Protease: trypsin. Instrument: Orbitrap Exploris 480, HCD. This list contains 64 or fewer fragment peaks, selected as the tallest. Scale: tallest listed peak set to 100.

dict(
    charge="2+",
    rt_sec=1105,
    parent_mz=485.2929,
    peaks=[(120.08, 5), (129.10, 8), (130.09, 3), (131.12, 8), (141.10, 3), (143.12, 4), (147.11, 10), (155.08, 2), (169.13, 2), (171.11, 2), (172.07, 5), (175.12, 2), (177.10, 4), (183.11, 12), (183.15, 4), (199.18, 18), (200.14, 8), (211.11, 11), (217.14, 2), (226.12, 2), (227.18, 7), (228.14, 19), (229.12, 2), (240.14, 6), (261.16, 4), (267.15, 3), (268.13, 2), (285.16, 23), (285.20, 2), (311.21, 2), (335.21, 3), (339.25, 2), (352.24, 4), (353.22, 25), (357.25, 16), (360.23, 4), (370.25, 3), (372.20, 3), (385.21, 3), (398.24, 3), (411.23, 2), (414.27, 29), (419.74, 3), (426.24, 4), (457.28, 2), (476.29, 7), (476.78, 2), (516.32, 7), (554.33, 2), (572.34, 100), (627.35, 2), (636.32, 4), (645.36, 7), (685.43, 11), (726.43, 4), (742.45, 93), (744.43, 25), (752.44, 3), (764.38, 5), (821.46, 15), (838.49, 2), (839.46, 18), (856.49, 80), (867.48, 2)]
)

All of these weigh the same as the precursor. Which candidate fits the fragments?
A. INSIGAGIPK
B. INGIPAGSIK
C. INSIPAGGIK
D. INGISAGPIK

D; INGISAGPIK. Counting the matched b and y ions gives 6 for A, 8 for B, 4 for C and 10 for D.

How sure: 99%
Annotated peaks: y1 +K at 147.11, y3 +PI at 357.25, y4 +G at 414.27, y6 +SA at 572.34, y7 +I at 685.43, y8 +G at 742.45, y9 +N at 856.49, b2 +IN at 228.14, b3 +G at 285.16, b4 +I at 398.24, y1-H2O at 129.10, y1-NH3 at 130.09, y6-H2O at 554.33, y9-H2O at 838.49, y9-NH3 at 839.46, y9-H2O++ at 419.74, b2-NH3 at 211.11, b3-H2O at 267.15, b3-NH3 at 268.13, a2 at 200.14, a4 at 370.25, precursor-H2O++ at 476.29, precursor-NH3++ at 476.78, internal GI-CO at 143.12, internal GP at 155.08, internal GI at 171.11, internal NG at 172.07, internal AGP at 226.12
Another precursor seems to contribute: IIVEGVVNK, 2+, precursor 485.80. Ions: b2 at 227.18, y2 at 261.16, y3 at 360.23, y5 at 516.32, y6 at 645.36, y7 at 744.43